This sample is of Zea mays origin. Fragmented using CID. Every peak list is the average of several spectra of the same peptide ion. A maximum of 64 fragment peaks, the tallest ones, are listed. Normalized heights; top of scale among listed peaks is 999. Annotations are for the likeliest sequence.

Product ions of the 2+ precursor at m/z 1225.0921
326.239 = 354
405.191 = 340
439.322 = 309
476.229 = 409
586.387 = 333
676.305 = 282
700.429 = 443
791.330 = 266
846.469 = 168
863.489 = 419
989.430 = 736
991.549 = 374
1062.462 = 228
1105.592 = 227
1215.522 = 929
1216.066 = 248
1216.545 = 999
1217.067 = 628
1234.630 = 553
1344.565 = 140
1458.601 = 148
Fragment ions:
405.19 y3
476.23 y4
676.31 y6
791.33 y7
989.43 y9
1215.52 y11
1344.57 y12
1458.60 y13
1062.46 y18^2+
326.24 b3
439.32 b4
586.39 b5
700.43 b6
863.49 b7
991.55 b8
1105.59 b9
1234.63 b10
846.47 b7-17
1216.07 prec-18^2+
1216.55 y11 M+1
Assignment: VIIIFNYQNEPEPTDEAAEEK, 99%
Calculated monoisotopic mass: 2448.1697 Da
Explained intensity: 93%